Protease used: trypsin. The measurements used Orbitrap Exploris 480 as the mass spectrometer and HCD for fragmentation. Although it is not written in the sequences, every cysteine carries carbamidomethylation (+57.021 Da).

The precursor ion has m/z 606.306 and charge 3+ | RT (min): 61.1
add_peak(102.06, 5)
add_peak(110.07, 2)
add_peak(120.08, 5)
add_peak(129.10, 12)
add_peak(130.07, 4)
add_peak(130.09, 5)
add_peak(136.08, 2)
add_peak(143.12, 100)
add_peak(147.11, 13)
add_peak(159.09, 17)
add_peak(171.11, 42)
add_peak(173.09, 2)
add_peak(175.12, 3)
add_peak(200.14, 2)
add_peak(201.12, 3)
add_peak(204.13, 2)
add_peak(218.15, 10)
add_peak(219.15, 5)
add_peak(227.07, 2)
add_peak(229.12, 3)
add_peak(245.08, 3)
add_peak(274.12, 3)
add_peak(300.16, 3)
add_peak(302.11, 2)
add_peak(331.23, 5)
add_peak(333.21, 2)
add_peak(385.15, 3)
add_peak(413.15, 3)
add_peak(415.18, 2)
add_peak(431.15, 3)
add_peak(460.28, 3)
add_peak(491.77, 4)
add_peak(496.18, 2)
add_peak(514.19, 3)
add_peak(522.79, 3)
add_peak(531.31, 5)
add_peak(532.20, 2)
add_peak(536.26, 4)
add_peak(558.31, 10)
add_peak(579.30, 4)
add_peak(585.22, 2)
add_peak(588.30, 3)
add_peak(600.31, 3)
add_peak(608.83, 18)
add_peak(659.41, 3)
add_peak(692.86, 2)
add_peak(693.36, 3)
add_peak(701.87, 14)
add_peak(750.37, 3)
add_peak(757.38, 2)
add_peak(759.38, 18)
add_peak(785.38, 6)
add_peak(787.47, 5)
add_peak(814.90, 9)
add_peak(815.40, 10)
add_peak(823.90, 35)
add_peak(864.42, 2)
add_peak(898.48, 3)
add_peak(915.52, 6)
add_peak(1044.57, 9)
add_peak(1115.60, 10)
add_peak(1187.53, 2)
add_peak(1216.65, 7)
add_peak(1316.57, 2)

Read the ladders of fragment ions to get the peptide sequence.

Precursor neutral mass is 1815.896 Da (m/z 606.306, charge state 3+).

Take water plus a proton (19.018) as the start and read the y series from the C-terminus:
y1 147.11: +128.09 = K
y2 218.15: +71.04 = A
y3 331.23: +113.08 = L/I
y4 460.28: +129.05 = E
y5 531.31: +71.03 = A
y6 659.41: +128.10 = K
y7 787.47: +128.06 = Q
y8 915.52: +128.05 = Q
y9 1044.57: +129.05 = E
y10 1115.60: +71.03 = A
y11 1216.65: +101.05 = T
Beyond the last y ion, up to the whole peptide (MH+): 600.25 = a stretch that the mass alone does not identify

Starting from a proton (1.007), the b series reads from the N-terminus:
b2 171.11: +170.10 = maybe A + V, or G + L/I; order not shown
b3 300.16: +129.05 = E
b4 415.18: +115.02 = D

From b 415.18, y 1216.65 and the neutral mass: 186.08 = W

Result: <gap 170.10>EDWTAEQQKAELAK, incomplete where a mass is shown. L stands for leucine or isoleucine, which have the same mass.

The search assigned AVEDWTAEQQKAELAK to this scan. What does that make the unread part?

170.10: AV, 170.106 by calculation
The peptide's calculated mass is 1815.900 Da.

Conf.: 0.99
Explained peaks: y1 +K at 147.11 | y2 +A at 218.15 | y3 +L at 331.23 | y4 +E at 460.28 | y5 +A at 531.31 | y6 +K at 659.41 | y7 +Q at 787.47 | y8 +Q at 915.52 | y9 +E at 1044.57 | y9 2+ at 522.79 | y10 +A at 1115.60 | y10 2+ at 558.31 | y11 +T at 1216.65 | y11 2+ at 608.83 | y12 2+ +W at 701.87 | y13 2+ +D at 759.38 | y14 2+ +E at 823.90 | b2 +AV at 171.11 | b3 +E at 300.16 | b4 +D at 415.18 | y1-H2O at 129.10 | y1-NH3 at 130.09 | y2-H2O at 200.14 | y2-NH3 at 201.12 | y12-H2O 2+ at 692.86 | y12-NH3 2+ at 693.36 | y13-H2O 2+ at 750.37 | y14-H2O 2+ at 814.90 | a2 at 143.12 | int TA at 173.09 | int ED-H2O at 227.07 | int VE at 229.12 | int ED at 245.08 | int EDW-H2O at 413.15 | int EDW at 431.15 | immonium E at 102.06 | immonium W at 159.09 | y14-H2O 2+ isotope at 815.40